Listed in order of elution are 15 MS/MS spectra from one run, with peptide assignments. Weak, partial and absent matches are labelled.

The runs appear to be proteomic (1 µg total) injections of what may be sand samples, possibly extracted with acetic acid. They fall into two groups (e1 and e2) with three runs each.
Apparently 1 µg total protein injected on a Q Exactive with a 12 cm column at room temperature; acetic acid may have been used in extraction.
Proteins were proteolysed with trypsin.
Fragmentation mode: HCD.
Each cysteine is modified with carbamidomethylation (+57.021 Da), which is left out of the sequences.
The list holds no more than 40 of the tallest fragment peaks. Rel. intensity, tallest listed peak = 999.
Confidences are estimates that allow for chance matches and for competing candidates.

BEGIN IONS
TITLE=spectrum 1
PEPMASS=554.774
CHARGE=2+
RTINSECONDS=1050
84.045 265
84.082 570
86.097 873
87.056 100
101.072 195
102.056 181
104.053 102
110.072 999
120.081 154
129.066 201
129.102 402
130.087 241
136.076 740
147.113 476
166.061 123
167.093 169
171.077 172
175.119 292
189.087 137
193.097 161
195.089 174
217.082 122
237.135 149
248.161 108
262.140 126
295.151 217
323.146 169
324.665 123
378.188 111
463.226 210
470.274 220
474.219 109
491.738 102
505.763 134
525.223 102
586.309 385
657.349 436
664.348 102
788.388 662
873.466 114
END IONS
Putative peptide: SDIEGHPTPR (confidence 30%); something unlisted (confidence 70%)
Fragment annotation:
84.05 → imm(E-H2O)
86.10 → imm(L/I)
102.06 → imm(E)
110.07 → imm(H)
175.12 → y1
470.27 → y4
664.35 → y6

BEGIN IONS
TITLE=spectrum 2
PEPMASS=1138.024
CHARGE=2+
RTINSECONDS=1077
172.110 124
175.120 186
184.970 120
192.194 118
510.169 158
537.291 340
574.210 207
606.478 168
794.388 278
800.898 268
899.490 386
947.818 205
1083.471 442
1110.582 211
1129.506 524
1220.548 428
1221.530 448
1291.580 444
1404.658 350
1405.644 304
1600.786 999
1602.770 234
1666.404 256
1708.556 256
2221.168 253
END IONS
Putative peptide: DNTNETPVLAHSSDEQPHQR (confidence 90%)
Backbone bonds with an ion: 9 of 19
Order taken from the database: D1-E5, P7-V8, S12-D14, E15-Q16, P17-Q19
Fragment annotation:
175.12 → y1
537.29 → y4
574.21 → b5
794.39 → y6
800.90 → y14^2
1083.47 → y9
1129.51 → parent-NH3^2
1220.55 → y10
1291.58 → y11
1404.66 → y12
1600.79 → y14

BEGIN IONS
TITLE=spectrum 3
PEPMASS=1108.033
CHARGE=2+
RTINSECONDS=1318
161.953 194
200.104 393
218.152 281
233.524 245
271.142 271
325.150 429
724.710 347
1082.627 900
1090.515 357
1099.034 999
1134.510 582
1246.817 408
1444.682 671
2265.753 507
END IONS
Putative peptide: QAAAAVEEPKDETAAAEGAGEAK selected as M+1 (confidence 60%); something unlisted (confidence 40%)
Fragment annotation:
200.10 → b2
218.15 → y2
271.14 → b3
325.15 → b4-NH3
1099.03 → parent-NH3^2
1444.68 → y15

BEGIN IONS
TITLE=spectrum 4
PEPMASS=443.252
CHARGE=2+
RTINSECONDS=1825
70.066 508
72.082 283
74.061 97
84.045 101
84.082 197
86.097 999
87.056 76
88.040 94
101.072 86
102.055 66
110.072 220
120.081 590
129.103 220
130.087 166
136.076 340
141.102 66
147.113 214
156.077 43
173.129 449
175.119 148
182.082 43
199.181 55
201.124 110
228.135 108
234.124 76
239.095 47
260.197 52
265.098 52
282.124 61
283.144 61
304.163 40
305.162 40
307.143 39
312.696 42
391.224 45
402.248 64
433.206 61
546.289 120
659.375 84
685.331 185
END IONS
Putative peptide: NFHNLLK (confidence 45%); something unlisted (confidence 55%)
Fragment annotation:
84.08 → imm(K-NH3)
86.10 → imm(L/I)
87.06 → a1
110.07 → imm(H)
120.08 → imm(F)
129.10 → y1-H2O
130.09 → y1-NH3
147.11 → y1
234.12 → a2
260.20 → y2
312.70 → y5^2

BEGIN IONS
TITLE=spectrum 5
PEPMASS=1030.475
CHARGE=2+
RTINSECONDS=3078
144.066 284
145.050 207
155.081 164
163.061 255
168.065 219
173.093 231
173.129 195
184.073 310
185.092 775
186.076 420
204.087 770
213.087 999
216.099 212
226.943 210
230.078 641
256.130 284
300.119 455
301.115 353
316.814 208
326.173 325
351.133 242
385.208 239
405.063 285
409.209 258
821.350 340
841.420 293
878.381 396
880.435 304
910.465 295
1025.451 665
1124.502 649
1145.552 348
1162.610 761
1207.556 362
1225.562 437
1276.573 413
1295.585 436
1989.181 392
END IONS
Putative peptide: NDANPATHGFVTSPDITTAM (confidence 90%)
Backbone bonds with an ion: 7 of 19
Order taken from the database: N1-D2, N4-H8, S13-M20
Fragment annotation:
230.08 → b2
300.12 → internal-SPD
301.12 → b3
326.17 → internal-PDI
385.21 → internal-VTSP
821.35 → b8
878.38 → b9
880.44 → y17^2
1025.45 → b10
1124.50 → b11
1207.56 → b12-H2O
1225.56 → b12
1295.59 → b13-NH3

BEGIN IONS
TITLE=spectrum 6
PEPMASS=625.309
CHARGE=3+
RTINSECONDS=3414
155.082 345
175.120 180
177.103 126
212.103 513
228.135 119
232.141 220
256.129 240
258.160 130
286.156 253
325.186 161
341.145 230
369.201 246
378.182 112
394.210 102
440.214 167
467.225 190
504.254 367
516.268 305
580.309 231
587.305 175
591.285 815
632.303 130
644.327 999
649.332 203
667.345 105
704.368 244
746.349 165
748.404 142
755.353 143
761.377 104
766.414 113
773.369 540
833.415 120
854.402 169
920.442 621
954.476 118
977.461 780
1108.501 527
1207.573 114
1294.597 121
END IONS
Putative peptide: PGTPNLSVMGFEGAFHGR (confidence 99%)
Backbone bonds with an ion: 15 of 17
Order taken from the database: P1-G2, P4-N5
Fragment annotation:
155.08 → b2
175.12 → y1
212.10 → internal-PN
228.14 → a3
232.14 → y2
256.13 → b3
325.19 → internal-PNL
369.20 → y3
378.18 → y7-H2O^2
467.23 → b5
516.27 → y4
580.31 → b6
587.31 → y5
644.33 → y6
649.33 → b7-H2O
667.35 → b7
748.40 → b8-H2O
755.35 → y7-H2O
766.41 → b8
773.37 → y7
920.44 → y8
954.48 → b10
977.46 → y9
1108.50 → y10
1207.57 → y11
1294.60 → y12

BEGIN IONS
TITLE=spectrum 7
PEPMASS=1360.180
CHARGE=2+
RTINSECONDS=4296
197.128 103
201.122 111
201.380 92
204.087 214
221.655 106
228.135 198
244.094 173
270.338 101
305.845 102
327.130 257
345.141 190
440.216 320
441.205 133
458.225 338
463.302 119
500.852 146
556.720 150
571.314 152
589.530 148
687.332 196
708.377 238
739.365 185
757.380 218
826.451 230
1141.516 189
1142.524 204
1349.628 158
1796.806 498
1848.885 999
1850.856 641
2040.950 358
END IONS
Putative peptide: INETLADIPAFIAAHPDNQPDTGLNA selected as M+1 (confidence 90%)
Backbone bonds with an ion: 8 of 25
Order taken from the database: I1-N2, E3-T4, A6-D7, P9-A13, A14-H15, P16-Q19, P20-A26
Fragment annotation:
228.14 → b2
244.09 → internal-NE
327.13 → internal-PDN
345.14 → internal-NET
440.22 → b4-H2O
441.21 → b4-NH3
458.23 → b4
571.31 → b5
687.33 → y7
739.37 → b7-H2O
757.38 → b7
1141.52 → y11
1142.52 → y11 13C
1349.63 → y13
1848.89 → y18

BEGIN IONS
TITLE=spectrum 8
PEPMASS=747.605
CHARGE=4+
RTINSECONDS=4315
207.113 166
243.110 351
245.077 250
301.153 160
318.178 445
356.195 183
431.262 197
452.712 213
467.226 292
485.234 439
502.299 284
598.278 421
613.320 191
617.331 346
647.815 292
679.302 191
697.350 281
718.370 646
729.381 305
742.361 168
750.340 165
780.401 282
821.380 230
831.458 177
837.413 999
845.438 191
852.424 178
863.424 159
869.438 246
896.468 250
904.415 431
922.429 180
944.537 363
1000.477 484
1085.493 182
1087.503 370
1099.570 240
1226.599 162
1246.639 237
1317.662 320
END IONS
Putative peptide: NAGLEPSSIIDEVTGNSNTSYGYDALNGK selected as M+1 (confidence 80%); NAGLEPSSIIDEVTGN(deam)SNTSYGYDALNGK (confidence 5%); something unlisted (confidence 15%)
Fragment annotation for the first candidate:
243.11 → b3
245.08 → internal-DE
301.15 → y3-NH3
318.18 → y3
356.20 → b4
431.26 → y4
467.23 → b5-H2O
485.23 → b5
502.30 → y5
613.32 → internal-PSSIID
617.33 → y6
837.41 → y8
869.44 → b9
1000.48 → y9
1087.50 → y10
1226.60 → b12

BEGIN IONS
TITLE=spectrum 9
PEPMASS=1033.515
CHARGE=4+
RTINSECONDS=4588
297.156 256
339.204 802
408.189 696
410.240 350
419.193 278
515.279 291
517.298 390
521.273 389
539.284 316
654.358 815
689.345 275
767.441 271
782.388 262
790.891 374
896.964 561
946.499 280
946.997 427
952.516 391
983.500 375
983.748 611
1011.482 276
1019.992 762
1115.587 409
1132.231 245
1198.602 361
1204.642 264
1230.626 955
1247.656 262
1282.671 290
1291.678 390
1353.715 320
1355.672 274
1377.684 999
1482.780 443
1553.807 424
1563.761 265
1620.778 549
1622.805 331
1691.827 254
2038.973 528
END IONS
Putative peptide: EAPQLAEGNVIEQTHYIVVPSYAGWFDYNAIHQIEK selected as M+1 (confidence 65%); EAPQLAEGN(deam)VIEQTHYIVVPSYAGWFDYNAIHQIEK (confidence 20%); something unlisted (confidence 15%)
Fragment annotation for the first candidate:
297.16 → internal-APQ
339.20 → internal-PQL
408.19 → b4-H2O
410.24 → internal-APQL
419.19 → internal-PSYA
517.30 → y4
521.27 → b5-H2O
539.28 → b5
654.36 → y5
689.35 → y11^2
767.44 → y6
782.39 → y12^2
952.52 → y8
1011.48 → y17-NH3^2
1019.99 → y17^2
1115.59 → y9
1230.63 → y10
1377.68 → y11
1563.76 → y12
1620.78 → y13
1691.83 → y14
2038.97 → y17

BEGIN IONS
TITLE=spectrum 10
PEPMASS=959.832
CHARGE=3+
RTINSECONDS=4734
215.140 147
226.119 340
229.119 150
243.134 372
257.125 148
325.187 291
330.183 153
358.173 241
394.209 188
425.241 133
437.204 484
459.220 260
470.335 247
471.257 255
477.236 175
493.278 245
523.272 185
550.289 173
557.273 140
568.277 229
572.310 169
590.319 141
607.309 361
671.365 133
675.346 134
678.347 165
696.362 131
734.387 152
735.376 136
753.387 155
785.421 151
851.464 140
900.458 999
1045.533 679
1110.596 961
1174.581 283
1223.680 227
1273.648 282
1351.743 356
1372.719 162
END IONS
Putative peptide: NPDFLAGPTEQQTCQSAIFTSLPILK selected as M+1 (confidence 50%); something unlisted (confidence 50%)
Fragment annotation:
470.34 → y4
1372.72 → y25-H2O^2

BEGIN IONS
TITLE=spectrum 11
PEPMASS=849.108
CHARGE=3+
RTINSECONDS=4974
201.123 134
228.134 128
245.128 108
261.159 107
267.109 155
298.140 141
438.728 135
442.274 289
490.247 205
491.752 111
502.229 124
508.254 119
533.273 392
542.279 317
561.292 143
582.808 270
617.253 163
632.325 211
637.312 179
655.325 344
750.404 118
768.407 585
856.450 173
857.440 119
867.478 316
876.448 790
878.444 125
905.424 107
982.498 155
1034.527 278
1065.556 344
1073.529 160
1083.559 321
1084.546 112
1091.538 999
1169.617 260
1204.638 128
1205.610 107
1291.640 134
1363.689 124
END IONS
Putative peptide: EHGALFLVDTVASLGGTPFAADDLK selected as M+1 (confidence 99%)
Backbone bonds with an ion: 15 of 24
Order taken from the database: E1-H2, G3-L5, V11-A12, G16-T17, P18-F19, D22-K25
Fragment annotation:
201.12 → internal-TV
228.13 → internal-LGG
245.13 → internal-PF
261.16 → internal-LF
267.11 → b2
438.73 → y8^2
490.25 → y4
491.75 → b9^2
502.23 → internal-PFAAD
508.25 → b5
533.27 → b10-H2O^2
542.28 → b10^2
561.29 → y5
582.81 → b11-H2O^2
632.33 → y6
637.31 → b6-H2O
655.33 → b6
750.40 → b7-H2O
768.41 → b7
867.48 → b8
876.45 → y8
982.50 → b9
1034.53 → y10
1065.56 → b10-H2O
1073.53 → y11-H2O
1083.56 → b10
1091.54 → y11
1204.64 → y12
1291.64 → y13

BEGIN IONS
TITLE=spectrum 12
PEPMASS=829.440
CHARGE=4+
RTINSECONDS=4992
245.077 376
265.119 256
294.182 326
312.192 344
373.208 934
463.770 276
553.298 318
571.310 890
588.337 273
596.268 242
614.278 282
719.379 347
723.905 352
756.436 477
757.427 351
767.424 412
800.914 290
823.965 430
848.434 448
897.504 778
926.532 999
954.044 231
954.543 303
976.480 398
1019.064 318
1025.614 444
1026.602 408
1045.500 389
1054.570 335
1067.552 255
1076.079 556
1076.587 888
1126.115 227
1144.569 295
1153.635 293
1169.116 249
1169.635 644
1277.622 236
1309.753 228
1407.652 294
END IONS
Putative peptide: IPLTYMEQSVDELFLSHNGIVGLGKPTPEK selected as M+2 (confidence 95%)
Backbone bonds with an ion: 17 of 29
Order taken from the database: I1-Y5, S9-V10, N18-I20, G22-L23, G24-K25, P26-T27, P28-K30
Fragment annotation:
245.08 → internal-DE
265.12 → internal-TY
294.18 → internal-PLT-H2O
312.19 → internal-PLT
373.21 → y3
463.77 → y9^2
553.30 → y5-H2O
571.31 → y5
588.34 → b5
719.38 → b6
723.91 → y14^2
756.44 → y7
767.42 → y15^2
823.97 → y16^2
848.43 → b7
897.50 → y17^2
926.53 → y9
954.04 → y18^2
954.54 → y18^2 13C
976.48 → b8
1025.61 → y10
1045.50 → b9-H2O
1067.55 → y20-NH3^2
1076.08 → y20^2
1076.59 → y20^2 13C
1144.57 → b20^2
1169.12 → y22^2
1277.62 → b11
1309.75 → y13

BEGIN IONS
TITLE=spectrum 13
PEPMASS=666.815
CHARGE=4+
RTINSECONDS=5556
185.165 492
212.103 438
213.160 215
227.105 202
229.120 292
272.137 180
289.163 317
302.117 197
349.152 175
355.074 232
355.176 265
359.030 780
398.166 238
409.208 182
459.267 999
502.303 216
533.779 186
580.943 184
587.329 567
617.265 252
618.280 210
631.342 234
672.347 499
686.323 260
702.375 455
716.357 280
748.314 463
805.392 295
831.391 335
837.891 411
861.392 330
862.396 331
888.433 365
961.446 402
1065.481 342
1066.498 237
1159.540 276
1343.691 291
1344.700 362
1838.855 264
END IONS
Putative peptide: MPAWFDLFGLDPNAQEDEQGINR selected as M+1 (confidence 85%); something unlisted (confidence 15%)
Backbone bonds with an ion: 9 of 22
Order taken from the database: M1-D6, F8-G9, L10-N13, A14-E16, G20-I21, N22-R23
Fragment annotation:
272.14 → y2-NH3
289.16 → y2
355.18 → internal-PAW
398.17 → internal-DPNA
459.27 → y4
587.33 → y5
716.36 → y6
748.31 → b6
831.39 → y7
861.39 → b7
862.40 → b7 13C
1065.48 → b9
1159.54 → y10

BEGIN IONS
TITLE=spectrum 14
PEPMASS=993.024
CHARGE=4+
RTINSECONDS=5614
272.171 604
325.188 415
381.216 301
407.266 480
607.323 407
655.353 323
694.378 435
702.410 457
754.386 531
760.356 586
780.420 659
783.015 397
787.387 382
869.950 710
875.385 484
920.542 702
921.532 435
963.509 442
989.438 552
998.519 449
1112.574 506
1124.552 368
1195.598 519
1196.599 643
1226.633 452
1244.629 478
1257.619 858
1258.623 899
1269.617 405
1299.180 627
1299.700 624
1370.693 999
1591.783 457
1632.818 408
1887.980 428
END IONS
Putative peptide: EHLSSILNSFEIPPIVGTEILSPVQAANQQFTSFPR selected as M+2 (confidence 55%); something unlisted (confidence 45%)
Fragment annotation:
272.17 → y2
325.19 → internal-PVQ
407.27 → internal-PPIV
607.32 → y5
754.39 → y6
780.42 → b7
787.39 → y14-NH3^2
1124.55 → y9
1195.60 → y10
1196.60 → y10 13C
1257.62 → b11
1258.62 → b11 13C
1299.18 → y24^2
1370.69 → b12
1887.98 → b35-H2O^2

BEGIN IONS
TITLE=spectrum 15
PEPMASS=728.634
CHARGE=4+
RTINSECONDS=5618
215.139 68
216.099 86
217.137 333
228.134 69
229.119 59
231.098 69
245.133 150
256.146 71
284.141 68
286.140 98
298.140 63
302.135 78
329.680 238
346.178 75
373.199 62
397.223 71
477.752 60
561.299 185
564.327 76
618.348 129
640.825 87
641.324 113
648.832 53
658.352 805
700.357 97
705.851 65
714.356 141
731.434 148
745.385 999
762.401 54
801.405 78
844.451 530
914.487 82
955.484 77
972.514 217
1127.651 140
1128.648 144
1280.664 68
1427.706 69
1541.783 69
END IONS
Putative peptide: MLTEAAEGLIHNFILDGLQVSPSGLER selected as M+1 (confidence 90%)
Backbone bonds with an ion: 9 of 26
Order taken from the database: M1-L2, E4-N12, I14-L18, S23-R27
Fragment annotation:
215.14 → internal-LT
217.14 → a2
228.13 → internal-QV
229.12 → internal-LD
231.10 → internal-TE
245.13 → b2
286.14 → internal-LDG
302.14 → internal-TEA
329.68 → y6^2
346.18 → b3
373.20 → y7^2
477.75 → y9-H2O^2
561.30 → y5
640.83 → b12^2
641.32 → y6-NH3
658.35 → y6
705.85 → b13-NH3^2
714.36 → b13^2
745.39 → y7
844.45 → y8
955.48 → y9-NH3
972.51 → y9
1427.71 → b13